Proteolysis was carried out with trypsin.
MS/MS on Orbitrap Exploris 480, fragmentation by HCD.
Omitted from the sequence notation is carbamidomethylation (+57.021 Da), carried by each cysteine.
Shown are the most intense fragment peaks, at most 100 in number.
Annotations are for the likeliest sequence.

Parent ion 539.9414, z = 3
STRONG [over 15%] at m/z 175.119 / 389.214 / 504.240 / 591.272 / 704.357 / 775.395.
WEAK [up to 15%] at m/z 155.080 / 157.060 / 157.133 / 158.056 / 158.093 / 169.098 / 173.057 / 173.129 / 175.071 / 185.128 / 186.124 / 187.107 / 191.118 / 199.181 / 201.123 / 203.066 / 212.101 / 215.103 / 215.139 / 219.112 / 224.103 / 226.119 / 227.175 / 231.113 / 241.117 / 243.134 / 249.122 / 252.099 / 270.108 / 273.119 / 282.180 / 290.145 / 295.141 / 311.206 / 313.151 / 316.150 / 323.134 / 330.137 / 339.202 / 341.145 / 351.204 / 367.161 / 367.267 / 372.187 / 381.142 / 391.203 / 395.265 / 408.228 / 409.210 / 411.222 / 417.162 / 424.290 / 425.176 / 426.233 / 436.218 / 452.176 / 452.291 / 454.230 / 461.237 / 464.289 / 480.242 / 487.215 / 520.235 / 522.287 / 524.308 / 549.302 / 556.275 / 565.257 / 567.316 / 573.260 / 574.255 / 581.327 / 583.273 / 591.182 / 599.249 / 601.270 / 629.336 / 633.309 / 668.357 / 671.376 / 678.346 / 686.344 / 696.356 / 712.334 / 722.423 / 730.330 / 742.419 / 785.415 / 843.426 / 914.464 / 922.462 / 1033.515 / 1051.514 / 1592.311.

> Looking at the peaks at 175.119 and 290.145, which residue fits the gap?
The residue mass of aspartate (D) is 115.027, which matches the gap of 115.026.

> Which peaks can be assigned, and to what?
  155.080 internal GP
  157.133 internal AL-CO
  158.093 y1-NH3
  169.098 internal PA
  173.057 b2
  173.129 internal IS-CO
  175.071 internal SD-CO
  175.119 y1
  185.128 internal AL
  187.107 internal DV-CO
  191.118 internal FA-CO
  199.181 internal LL-CO
  201.123 internal IS
  203.066 internal SD
  215.103 internal DV
  215.139 internal LE-CO
  219.112 internal FA
  226.119 internal GPA
  227.175 internal LL
  243.134 internal LE
  252.099 b3-H2O
  270.108 b3
  273.119 y2-NH3
  282.180 internal PAL
  290.145 y2
  313.151 a4
  316.150 internal ISD
  323.134 b4-H2O
  339.202 internal GPAL
  341.145 b4
  372.187 y3-NH3
  389.214 y3
  395.265 internal PALL
  417.162 internal SDVD
  426.233 a5
  436.218 b5-H2O
  454.230 b5
  461.237 internal LEFA
  487.215 y4-NH3
  504.240 y4
  524.308 internal PALLE
  549.302 b6-H2O
  567.316 b6
  573.260 y5-H2O
  591.272 y5
  668.357 a7
  671.376 internal PALLEF
  678.346 b7-H2O
  686.344 y6-H2O
  696.356 b7
  704.357 y6
  775.395 y7
  843.426 b8
  914.464 b9
  922.462 y8
  1051.514 y9

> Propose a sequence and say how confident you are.
DGPALLEFAISDVDR (99%)

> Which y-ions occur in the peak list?
y1, y2, y3, y4, y5, y6, y7, y8 and y9.